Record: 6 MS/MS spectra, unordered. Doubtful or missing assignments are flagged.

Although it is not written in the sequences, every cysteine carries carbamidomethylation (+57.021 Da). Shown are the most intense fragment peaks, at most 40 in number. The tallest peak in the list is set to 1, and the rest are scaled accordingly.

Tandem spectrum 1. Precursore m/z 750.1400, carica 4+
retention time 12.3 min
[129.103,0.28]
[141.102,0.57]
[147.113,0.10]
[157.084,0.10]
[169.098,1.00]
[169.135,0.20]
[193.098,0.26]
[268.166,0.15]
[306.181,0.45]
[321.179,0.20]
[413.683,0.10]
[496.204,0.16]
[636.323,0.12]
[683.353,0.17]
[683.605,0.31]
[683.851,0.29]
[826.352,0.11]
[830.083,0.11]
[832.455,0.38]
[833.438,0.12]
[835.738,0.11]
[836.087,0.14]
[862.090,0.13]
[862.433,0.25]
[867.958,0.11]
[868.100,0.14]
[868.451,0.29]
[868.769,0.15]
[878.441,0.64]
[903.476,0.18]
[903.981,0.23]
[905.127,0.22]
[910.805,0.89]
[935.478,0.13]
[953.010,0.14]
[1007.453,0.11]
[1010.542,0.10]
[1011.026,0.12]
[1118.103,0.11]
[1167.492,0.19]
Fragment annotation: 147.113 y1 +K; 935.478 y8; 832.455 y14^2+; 867.958 y15^2+ +A; 903.476 y16^2+ +A; 953.010 y17^2+ +V; 1010.542 y18^2+ +D; 1118.103 y20^2+ +SK; 878.441 y24^3+; 910.805 y25^3+ +P; 683.353 y25^4+; 169.098 b2 +AP; 268.166 b3 +V; 129.103 y1-H2O; 141.102 a2; 496.204 internal-PPGED; 683.605 y25^4+ iso1; 683.851 y25^4+ iso2; 903.981 y16^2+ iso1
Sequence: APVPPGEDSKDVAAPHRQPLTSSERIDK [fairly confident, 90%]
Calculated monoisotopic mass: 2996.5316 Da; Precursor mass error: -0.2 ppm; Intensity explained: 62%

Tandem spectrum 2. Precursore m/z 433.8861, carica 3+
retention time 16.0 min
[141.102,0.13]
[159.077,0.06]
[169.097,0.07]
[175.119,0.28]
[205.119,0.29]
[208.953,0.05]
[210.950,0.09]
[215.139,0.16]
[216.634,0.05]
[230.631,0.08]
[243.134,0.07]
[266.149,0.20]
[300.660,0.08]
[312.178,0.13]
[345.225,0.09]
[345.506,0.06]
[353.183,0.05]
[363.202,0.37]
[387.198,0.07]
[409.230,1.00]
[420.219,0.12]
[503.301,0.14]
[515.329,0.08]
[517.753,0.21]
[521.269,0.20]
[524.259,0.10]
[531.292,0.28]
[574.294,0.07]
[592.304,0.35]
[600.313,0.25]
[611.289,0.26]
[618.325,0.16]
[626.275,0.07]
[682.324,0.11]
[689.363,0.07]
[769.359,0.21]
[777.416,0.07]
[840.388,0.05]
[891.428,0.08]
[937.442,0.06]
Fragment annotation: 175.119 y1 +R; 312.178 y2 +H; 409.230 y3 +P; 205.119 y3^2+; 524.259 y4 +D; 611.289 y5 +S; 682.324 y6 +A; 769.359 y7 +S; 840.388 y8 +A; 937.442 y9 +P; 517.753 y10^2+ +P; 345.506 y10^3+; 266.149 b3 +PPA; 363.202 b4 +P; 531.292 b6 +PA; 618.325 b7 +S; 689.363 b8 +A; 891.428 b10 +SD; 600.313 b7-H2O; 503.301 a6; 141.102 internal-PA-CO; 159.077 internal-AS; 169.097 internal-PA; 353.183 internal-PPAS; 521.269 internal-PAPPAS
Sequence: PPAPPASASDPHR [confident, 99%]
Calculated monoisotopic mass: 1298.6367 Da; Precursor mass error: -0.2 ppm; Intensity explained: 76%

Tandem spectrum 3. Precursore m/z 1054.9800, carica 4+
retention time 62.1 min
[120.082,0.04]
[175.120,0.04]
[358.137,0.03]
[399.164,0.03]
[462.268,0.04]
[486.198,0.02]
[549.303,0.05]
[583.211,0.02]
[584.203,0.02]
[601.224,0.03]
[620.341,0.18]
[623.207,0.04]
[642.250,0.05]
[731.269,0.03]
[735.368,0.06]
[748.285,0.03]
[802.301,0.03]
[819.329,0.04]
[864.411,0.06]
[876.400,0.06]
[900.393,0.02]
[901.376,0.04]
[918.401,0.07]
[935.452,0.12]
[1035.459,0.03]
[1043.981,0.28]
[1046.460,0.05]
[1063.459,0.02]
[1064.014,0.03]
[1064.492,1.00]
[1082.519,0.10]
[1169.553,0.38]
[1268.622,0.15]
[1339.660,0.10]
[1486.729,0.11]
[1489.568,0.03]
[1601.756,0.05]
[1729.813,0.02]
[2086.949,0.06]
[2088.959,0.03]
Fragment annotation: 175.120 y1 +R; 462.268 y4 +SSL; 549.303 y5 +S; 620.341 y6 +A; 735.368 y7 +D; 864.411 y8 +E; 935.452 y9 +A; 1082.519 y10 +F; 1169.553 y11 +S; 1268.622 y12 +V; 1339.660 y13 +A; 1486.729 y14 +F; 1601.756 y15 +D; 1729.813 y16 +Q; 2086.949 y20; 1043.981 y20^2+; 1035.459 y20-NH3^2+; 358.137 internal-NDQ; 120.082 imm. F
Sequence: AEDDPLQ(+0.98)AKAYEADAQEQRGANDQDFAVSFAEDASSSLR [doubtful, 20%]; or AEDDPLQAKAYEADAQ(+0.98)EQRGANDQDFAVSFAEDASSSLR [doubtful, 20%]; or AEDDPLQAKAYEADAQEQ(+0.98)RGANDQDFAVSFAEDASSSLR [doubtful, 15%]; or AEDDPLQAKAYEADAQEQRGANDQDFAVSFAEDASSSLR picked at isotope +1 [doubtful, 15%]

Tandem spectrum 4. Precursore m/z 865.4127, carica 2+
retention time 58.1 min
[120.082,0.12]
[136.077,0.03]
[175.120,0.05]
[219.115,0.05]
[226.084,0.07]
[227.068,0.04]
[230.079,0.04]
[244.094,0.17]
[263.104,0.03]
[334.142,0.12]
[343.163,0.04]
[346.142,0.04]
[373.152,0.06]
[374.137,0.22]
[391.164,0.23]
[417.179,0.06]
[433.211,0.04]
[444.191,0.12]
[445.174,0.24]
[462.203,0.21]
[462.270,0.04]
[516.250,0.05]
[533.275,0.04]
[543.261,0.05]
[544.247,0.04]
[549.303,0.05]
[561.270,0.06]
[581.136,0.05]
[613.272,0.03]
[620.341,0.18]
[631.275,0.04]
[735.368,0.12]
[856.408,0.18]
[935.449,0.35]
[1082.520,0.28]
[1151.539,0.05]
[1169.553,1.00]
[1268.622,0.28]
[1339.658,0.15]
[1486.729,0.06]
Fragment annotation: 175.120 y1 +R; 462.270 y4 +SSL; 549.303 y5 +S; 620.341 y6 +A; 735.368 y7 +D; 935.449 y9 +AE; 1082.520 y10 +F; 1169.553 y11 +S; 1268.622 y12 +V; 1339.658 y13 +A; 1486.729 y14 +F; 244.094 b2 +QD; 391.164 b3 +F; 462.203 b4 +A; 561.270 b5 +V; 1151.539 y11-H2O; 226.084 b2-H2O; 227.068 b2-NH3; 373.152 b3-H2O; 374.137 b3-NH3; 444.191 b4-H2O; 445.174 b4-NH3; 543.261 b5-H2O; 544.247 b5-NH3; 631.275 b6-NH3; 533.275 a5; 856.408 parent-H2O^2+; 219.115 internal-FA; 263.104 internal-DF; 334.142 internal-DFA; 433.211 internal-DFAV; 120.082 imm. F
Sequence: QDFAVSFAEDASSSLR [confident, 99%]
Calculated monoisotopic mass: 1728.7955 Da; Precursor mass error: +8.9 ppm; Intensity explained: 93%

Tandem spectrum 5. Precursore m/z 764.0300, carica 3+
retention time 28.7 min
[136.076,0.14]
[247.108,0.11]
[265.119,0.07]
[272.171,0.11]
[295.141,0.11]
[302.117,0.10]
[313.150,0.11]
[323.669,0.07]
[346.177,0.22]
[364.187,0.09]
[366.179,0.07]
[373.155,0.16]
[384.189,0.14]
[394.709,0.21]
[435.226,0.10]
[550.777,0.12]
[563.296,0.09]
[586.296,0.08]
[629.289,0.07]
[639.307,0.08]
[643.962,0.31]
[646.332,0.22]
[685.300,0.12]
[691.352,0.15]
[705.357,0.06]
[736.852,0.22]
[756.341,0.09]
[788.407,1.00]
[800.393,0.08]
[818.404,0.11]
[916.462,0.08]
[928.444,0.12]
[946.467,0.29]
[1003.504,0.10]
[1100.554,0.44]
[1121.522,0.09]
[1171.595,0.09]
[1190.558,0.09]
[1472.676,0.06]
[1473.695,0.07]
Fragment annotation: 272.171 y2 +PR; 563.296 y4 +YQ; 691.352 y6 +GA; 346.177 y6^2+; 788.407 y7 +P; 394.709 y7^2+; 916.462 y8 +Q; 1003.504 y9 +S; 1100.554 y10 +P; 550.777 y10^2+; 1171.595 y11 +A; 586.296 y11^2+; 1472.676 y14 +PGM(+15.99); 736.852 y14^2+; 928.444 y18^2+; 265.119 b2 +YT; 364.187 b3 +V; 435.226 b4 +A; 818.404 b8; 1190.558 b12; 247.108 b2-H2O; 800.393 b8-H2O; 295.141 internal-SQP-H2O; 302.117 internal-PGM(+15.99); 313.150 internal-SQP; 373.155 internal-PGM(+15.99)A; 384.189 internal-PASQ; 136.076 imm. Y
Sequence: YTVAPASQPGM(+15.99)APSQPGAYQPR [fairly confident, 90%]
Calculated monoisotopic mass: 2289.0848 Da; Precursor mass error: -7.3 ppm; Intensity explained: 74%

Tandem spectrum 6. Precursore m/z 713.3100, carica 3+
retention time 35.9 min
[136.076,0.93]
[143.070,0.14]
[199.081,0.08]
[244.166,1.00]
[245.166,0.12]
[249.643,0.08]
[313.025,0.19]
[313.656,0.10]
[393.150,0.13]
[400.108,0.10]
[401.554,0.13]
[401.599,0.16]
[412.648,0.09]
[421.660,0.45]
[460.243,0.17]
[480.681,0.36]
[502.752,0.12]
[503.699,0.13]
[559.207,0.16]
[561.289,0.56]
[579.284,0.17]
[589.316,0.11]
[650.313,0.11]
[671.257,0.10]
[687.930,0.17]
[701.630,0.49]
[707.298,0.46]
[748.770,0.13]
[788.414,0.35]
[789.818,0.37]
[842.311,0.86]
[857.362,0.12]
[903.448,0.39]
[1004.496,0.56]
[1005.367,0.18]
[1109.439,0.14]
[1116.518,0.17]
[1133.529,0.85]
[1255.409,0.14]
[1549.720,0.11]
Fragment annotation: 244.166 y2 +PK; 460.243 y4 +TD; 561.289 y5 +T; 788.414 y7 +NL; 903.448 y8 +D; 1004.496 y9 +T; 502.752 y9^2+; 1133.529 y10 +E; 671.257 b6; 393.150 b7^2+ +N; 842.311 b8 +G; 421.660 b8^2+; 1005.367 b9 +Y; 1116.518 y10-NH3; 412.648 b8-H2O^2+; 559.207 b10-NH3^2+; 707.298 parent-H2O^3+; 136.076 imm. Y
Sequence: HADMDTNGYETDNLTTDPK [fairly confident, 90%]
Calculated monoisotopic mass: 2136.8906 Da; Precursor mass error: +8.2 ppm; Intensity explained: 67%

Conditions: The biological material was derived from Homo sapiens. Ion dissociation was performed by HCD.